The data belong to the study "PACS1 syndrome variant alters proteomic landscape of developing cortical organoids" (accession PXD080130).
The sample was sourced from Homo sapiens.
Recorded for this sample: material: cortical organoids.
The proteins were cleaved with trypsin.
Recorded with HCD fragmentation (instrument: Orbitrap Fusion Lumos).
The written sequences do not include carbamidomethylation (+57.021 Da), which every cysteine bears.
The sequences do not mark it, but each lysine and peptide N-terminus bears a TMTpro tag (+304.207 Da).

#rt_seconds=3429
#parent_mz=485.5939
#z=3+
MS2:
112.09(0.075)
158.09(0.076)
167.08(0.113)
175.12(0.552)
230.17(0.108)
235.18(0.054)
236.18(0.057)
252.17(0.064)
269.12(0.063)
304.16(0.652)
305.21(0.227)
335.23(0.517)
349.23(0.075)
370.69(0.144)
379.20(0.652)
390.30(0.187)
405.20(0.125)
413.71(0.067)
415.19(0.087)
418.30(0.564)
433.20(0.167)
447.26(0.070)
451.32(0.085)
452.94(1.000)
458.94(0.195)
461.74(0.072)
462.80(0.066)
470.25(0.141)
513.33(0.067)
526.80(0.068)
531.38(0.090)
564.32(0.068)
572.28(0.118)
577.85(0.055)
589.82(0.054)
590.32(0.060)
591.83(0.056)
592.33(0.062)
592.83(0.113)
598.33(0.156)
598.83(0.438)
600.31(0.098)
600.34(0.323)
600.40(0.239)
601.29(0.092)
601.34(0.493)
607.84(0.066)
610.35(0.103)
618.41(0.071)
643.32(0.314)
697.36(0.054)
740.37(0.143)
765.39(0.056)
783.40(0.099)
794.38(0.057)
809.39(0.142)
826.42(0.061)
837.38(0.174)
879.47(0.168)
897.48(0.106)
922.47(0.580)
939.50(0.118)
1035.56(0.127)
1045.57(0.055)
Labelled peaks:
175.12 y1+
304.16 y2+
433.20 y3+
379.20 y6++
418.30 b1+
531.38 b2+
158.09 y1-NH3+
415.19 y3-H2O+
572.28 y4-NH3+
643.32 y5-NH3+
740.37 y6-NH3+
370.69 y6-NH3++
826.42 y7-H3PO4+
413.71 y7-H3PO4++
939.50 y8-H3PO4+
470.25 y8-H3PO4++
600.40 b3-H3PO4+
462.80 b6-H3PO4++
390.30 a1+
452.94 p-H3PO4+++
112.09 R-NH3 immonium
305.21 intact tag
First choice: LLS[Phospho]PAREER
Assignment confidence: very high, 99%
Chemical formula: C53[13C]7H105N16[15N]2O21P | Calculated mass: 1453.7615 Da | Bond coverage: 6 of 8 | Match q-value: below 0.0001 | Source protein: NAC-alpha domain-containing protein 1 (NACAD, O15069) | Neutral mass: 1453.760 Da | Order not fixed by the main ion series: P4-R6